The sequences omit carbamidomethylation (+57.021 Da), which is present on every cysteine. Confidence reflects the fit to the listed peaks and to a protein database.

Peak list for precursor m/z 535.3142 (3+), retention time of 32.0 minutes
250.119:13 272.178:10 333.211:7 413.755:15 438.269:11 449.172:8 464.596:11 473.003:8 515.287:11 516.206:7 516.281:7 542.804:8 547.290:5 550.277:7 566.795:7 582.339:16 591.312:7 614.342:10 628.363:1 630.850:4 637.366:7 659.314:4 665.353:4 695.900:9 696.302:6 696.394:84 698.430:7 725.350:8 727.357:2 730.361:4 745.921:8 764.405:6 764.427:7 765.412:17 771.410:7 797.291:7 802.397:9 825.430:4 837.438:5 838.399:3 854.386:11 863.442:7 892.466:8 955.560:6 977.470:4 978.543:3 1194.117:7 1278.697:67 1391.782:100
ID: VLLHWDLLRWPR, strong
Modified residues: none | Chemical formula: C78H118N22O15 | Monoisotopic mass: 1602.9147 Da | Explained intensity: 48% | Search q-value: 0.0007 | Measured neutral mass: 1602.921 Da | Order not shown by the fragments: V1-L2, H4-W5, L7-W10, P11-R12
Peak identities:
272.18,y2
464.60,y10^3
630.85,y9-18^2
696.39,y10^2
764.41,b6
955.56,y7
1278.70,y9
1391.78,y10

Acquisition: Proteolysis: trypsin. These spectra were measured on Q Exactive.